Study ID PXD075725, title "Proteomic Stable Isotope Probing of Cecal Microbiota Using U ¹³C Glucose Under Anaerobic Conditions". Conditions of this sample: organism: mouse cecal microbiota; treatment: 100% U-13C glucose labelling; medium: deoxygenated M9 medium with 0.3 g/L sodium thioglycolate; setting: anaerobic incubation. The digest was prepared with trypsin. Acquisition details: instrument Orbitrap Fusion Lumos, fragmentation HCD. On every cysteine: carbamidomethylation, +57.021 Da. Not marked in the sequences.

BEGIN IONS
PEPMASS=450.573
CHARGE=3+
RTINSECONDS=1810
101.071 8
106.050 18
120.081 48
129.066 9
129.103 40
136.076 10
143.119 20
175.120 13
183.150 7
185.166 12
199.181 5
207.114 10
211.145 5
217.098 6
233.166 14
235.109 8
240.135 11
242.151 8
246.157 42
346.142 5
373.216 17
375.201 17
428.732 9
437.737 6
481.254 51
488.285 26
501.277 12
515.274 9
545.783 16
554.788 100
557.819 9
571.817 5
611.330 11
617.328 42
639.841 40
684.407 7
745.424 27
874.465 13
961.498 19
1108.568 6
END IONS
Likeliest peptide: AGIFSEKELEAR (near certain)
Modifications: none
Formula: C59H96N16O20
Neutral mass: 1348.697 Da
Assignments:
| m/z | ion |
|---|---|
| 101.071 | a2 |
| 120.081 | imm(F) |
| 129.066 | b2 |
| 175.120 | y1 |
| 207.114 | int(FS-CO) |
| 217.098 | int(FS-H2O) |
| 235.109 | int(FS) |
| 242.151 | b3 |
| 246.157 | y2 |
| 373.216 | y6++ |
| 375.201 | y3 |
| 428.732 | y7-H2O++ |
| 437.737 | y7++ |
| 481.254 | y8++ |
| 488.285 | y4 |
| 545.783 | y9-H2O++ |
| 554.788 | y9++ |
| 611.330 | y10++ |
| 617.328 | y5 |
| 639.841 | y11++ |
| 745.424 | y6 |
| 874.465 | y7 |
| 961.498 | y8 |
| 1108.568 | y9 |